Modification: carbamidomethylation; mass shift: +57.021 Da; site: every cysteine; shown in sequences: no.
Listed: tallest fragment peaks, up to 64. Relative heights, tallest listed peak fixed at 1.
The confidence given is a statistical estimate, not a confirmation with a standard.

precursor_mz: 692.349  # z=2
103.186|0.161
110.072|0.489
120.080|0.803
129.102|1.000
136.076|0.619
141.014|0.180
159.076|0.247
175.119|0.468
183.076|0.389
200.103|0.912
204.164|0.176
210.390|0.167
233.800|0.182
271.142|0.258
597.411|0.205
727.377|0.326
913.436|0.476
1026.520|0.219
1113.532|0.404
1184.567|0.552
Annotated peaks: 175.119 = y1 +R, 727.377 = y5, 913.436 = y7 +GE, 1026.520 = y8 +L, 200.103 = b2 +AQ, 271.142 = b3 +A, 183.076 = b2-NH3, 159.076 = int. AS, 120.080 = immonium F, 136.076 = immonium Y
Proposed peptide: AQASLGEYLFER
Assignment confidence: confident, 99%
Modifications: none; Molecular formula: C62H94N16O20; Intensity explained: 57%; Bond coverage: 6 of 11; Observed mass: 1382.683 Da; Stretches of unproven order: A1-Q2, G6-E7, Y8-E11

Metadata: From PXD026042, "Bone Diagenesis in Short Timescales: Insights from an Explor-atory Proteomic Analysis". The sample derives from Rattus rattus. Protease used: trypsin. The data come from Q Exactive HF.